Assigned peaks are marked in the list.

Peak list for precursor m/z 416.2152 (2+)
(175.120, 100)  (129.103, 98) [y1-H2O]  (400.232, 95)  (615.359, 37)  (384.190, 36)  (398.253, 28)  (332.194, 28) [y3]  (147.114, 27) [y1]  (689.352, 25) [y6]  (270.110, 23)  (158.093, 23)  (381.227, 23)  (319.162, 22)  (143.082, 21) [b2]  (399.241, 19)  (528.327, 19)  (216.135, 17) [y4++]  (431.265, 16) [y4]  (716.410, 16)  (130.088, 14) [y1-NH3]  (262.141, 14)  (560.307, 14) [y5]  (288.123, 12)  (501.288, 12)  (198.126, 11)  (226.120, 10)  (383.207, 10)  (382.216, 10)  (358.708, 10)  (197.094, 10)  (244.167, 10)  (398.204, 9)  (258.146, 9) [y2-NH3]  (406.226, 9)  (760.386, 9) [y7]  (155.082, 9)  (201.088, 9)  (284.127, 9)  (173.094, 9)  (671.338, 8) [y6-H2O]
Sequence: AAEEVGQK
Estimated confidence: almost certain
Chemical formula: C34H58N10O14
Error: +2.9 ppm
Explained intensity: 32%
Bonds covered: 6 of 7

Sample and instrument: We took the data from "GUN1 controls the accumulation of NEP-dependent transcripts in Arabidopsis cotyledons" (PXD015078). The sample was sourced from Arabidopsis thaliana. Peptides were produced with trypsin as the protease. Run on Q Exactive.